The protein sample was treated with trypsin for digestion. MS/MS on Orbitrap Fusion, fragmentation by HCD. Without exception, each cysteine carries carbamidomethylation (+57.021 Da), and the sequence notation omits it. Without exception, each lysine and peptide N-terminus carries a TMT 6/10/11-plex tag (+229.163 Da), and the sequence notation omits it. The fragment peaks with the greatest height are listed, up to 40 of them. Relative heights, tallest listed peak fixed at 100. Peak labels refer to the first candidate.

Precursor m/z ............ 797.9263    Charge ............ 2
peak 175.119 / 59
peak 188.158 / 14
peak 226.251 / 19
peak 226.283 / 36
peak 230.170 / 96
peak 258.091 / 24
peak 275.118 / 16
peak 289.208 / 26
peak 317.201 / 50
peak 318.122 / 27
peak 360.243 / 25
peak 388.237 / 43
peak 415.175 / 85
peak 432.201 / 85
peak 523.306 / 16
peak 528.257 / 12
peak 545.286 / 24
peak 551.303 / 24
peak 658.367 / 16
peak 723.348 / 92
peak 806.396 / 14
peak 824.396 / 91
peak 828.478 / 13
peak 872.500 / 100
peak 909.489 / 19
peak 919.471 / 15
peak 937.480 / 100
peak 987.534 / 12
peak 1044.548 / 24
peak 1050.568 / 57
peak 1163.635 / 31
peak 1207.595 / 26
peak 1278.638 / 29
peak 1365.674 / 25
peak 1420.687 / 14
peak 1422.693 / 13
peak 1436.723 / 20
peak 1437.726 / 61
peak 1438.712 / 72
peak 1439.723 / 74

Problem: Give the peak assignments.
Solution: 175.119 is y1 +R; 432.201 is y3 +PC; 545.286 is y4 +I; 658.367 is y5 +I; 872.500 is y7 +TI; 987.534 is y8 +D; 1044.548 is y9 +G; 1278.638 is y11 +AY; 317.201 is b1 +S; 388.237 is b2 +A; 551.303 is b3 +Y; 723.348 is b5 +GD; 824.396 is b6 +T; 937.480 is b7 +I; 1050.568 is b8 +I; 1163.635 is b9 +I; 318.122 is y2-NH3; 415.175 is y3-NH3; 528.257 is y4-NH3; 919.471 is b7-H2O; 289.208 is a1; 360.243 is a2; 523.306 is a3; 909.489 is a7; 258.091 is internal-PC; 230.170 is tag ion

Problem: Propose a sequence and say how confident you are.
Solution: SAYGDTIIIPCR (confidence 0.99)